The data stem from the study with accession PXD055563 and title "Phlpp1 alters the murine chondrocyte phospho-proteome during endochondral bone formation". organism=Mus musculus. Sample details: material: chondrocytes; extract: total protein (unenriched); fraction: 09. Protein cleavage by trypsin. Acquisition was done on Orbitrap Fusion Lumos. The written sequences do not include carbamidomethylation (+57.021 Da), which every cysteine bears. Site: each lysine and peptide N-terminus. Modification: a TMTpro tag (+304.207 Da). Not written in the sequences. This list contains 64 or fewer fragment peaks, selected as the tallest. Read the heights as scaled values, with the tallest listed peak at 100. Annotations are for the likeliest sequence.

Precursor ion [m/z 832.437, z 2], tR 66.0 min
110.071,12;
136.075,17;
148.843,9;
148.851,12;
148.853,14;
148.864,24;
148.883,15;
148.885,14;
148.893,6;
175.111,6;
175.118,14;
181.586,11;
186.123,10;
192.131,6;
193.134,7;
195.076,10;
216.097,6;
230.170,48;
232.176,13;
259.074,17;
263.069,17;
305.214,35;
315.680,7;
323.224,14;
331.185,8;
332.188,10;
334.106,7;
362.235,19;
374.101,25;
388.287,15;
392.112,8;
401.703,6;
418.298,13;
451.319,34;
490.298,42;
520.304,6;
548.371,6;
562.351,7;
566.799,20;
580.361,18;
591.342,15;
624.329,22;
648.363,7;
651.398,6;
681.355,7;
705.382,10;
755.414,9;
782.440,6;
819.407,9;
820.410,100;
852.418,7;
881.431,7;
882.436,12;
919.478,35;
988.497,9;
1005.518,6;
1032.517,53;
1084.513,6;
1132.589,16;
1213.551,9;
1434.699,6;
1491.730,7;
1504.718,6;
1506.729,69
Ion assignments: tag ion = 305.214, y(1) = 451.319, y(2) = 580.361, b(7) = 882.436, b(10) = 1213.551, y(2)-H2O = 562.351, b(4) = 681.355, y(4) = 782.440, y(3) = 651.398, b(9) = 1084.513
Best match: M[Oxidation]AASGSGMAQ[Deamidated]K 55% / GFDQEMAEK selected as M+1 5%